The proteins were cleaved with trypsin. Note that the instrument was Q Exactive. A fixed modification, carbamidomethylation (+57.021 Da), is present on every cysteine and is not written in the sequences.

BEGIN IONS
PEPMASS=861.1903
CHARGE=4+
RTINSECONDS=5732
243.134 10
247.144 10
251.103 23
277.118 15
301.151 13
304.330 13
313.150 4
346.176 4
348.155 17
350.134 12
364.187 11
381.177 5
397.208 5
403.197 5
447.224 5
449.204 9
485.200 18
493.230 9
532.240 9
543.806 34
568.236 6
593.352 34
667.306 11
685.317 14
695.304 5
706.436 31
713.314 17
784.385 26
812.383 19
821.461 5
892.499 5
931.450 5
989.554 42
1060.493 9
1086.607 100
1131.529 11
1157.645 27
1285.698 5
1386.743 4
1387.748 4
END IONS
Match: SYIEGYVPSQGDTVVFEAITQAPPADLPHALR [90%]
Calculated monoisotopic mass: 3440.7252 Da; Precursor mass error: +2.0 ppm; Intensity explained: 90%; Measured neutral mass: 3440.732 Da
Fragment ions: y_5 at 593.352, y_6 at 706.436, y_7 at 821.461, y_8 at 892.499, y_9 at 989.554, y_10 at 1086.607, y_10^2 at 543.806, y_11 at 1157.645, y_12 at 1285.698, y_13 at 1386.743, b_2 at 251.103, b_3 at 364.187, b_4 at 493.230, b_6 at 713.314, b_7 at 812.383, b_3-H2O at 346.176, b_5-H2O at 532.240, b_6-H2O at 695.304, a_6 at 685.317, a_7 at 784.385, internal-IE at 243.134, internal-VF at 247.144, internal-FE at 277.118, internal-TQA at 301.151, internal-PSQ at 313.150, internal-FEA at 348.155, internal-EGY at 350.134, internal-PPAD at 381.177, internal-PADL at 397.208, internal-YVPS at 447.224, internal-EGYV at 449.204, internal-PSQGD at 485.200, y_13 iso1 at 1387.748